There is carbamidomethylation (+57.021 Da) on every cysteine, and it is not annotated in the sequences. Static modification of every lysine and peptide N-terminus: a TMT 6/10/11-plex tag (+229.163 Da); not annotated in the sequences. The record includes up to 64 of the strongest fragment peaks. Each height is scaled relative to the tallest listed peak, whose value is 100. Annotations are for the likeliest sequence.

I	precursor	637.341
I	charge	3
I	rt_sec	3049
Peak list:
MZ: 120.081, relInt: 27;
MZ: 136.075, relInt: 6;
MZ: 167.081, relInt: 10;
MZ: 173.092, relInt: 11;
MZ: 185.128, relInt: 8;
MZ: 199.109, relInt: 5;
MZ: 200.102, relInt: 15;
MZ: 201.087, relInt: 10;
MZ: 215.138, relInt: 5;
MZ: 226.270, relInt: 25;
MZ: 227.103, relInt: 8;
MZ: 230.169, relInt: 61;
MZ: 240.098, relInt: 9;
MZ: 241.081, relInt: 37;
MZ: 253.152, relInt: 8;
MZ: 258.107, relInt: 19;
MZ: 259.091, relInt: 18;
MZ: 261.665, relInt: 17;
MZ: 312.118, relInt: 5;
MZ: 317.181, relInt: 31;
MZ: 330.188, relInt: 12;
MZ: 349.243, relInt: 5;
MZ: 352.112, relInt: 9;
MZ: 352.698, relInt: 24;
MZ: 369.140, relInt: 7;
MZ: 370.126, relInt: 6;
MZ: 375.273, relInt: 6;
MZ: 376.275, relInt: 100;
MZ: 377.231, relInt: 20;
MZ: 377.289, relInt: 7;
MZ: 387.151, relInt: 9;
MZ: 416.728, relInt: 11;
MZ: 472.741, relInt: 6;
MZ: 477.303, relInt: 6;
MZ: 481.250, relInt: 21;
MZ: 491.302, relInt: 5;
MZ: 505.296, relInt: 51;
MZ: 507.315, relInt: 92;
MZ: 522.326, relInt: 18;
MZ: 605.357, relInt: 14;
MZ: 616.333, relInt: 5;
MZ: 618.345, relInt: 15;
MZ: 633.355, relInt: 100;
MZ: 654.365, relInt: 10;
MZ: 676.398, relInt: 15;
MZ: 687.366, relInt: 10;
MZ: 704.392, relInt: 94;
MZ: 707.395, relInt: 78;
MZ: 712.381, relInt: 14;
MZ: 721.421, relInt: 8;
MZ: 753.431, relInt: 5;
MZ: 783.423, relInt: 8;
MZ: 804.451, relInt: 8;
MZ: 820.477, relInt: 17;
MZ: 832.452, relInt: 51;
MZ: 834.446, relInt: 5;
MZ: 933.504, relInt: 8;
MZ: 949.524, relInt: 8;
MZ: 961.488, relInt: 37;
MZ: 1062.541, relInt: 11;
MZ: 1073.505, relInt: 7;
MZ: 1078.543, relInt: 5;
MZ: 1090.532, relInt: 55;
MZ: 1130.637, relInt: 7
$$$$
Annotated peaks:
  376.275 y1+
  507.315 y2+
  707.395 y4+
  820.477 y5+
  949.524 y6+
  505.296 b2+
  633.355 b3+
  704.392 b4+
  832.452 b5+
  961.488 b6+
  1090.532 b7+
  618.345 y3-H2O+
  616.333 b3-NH3+
  687.366 b4-NH3+
  1073.505 b7-NH3+
  349.243 a1+
  477.303 a2+
  605.357 a3+
  676.398 a4+
  804.451 a5+
  1062.541 a7+
  173.092 internal AE-CO
  185.128 internal LA
  200.102 internal QA
  201.087 internal AE
  240.098 internal QE-H2O
  241.081 internal EE-H2O
  258.107 internal QE
  259.091 internal EE
  369.140 internal QEE-H2O
  387.151 internal QEE
  120.081 Imm-F
  230.169 intact tag
Candidates: {"FQQAQEELAEMK": "confident, 99%"}
Modifications: only the fixed ones
Molecular formula: C78[13C]8H138N18[15N]2O26S
Calculated mass: 1909.0021 Da
Share of listed intensity explained: 75%
Bonds covered: 9 of 11
Protein match: Ankycorbin (RAI14, Q9P0K7)
Taxon: Homo sapiens
Measured neutral mass: 1909.001 Da
Order taken from the database: F1-Q2, A9-E10

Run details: Origin (species): Homo sapiens. Experimental condition: strain: SaOS-2; material: osteosarcoma cells; tmt mix: MST4 overexpression and empty vector control, three replicates each. The proteins underwent trypsin digestion. Instrument = Orbitrap Fusion; fragmentation = HCD.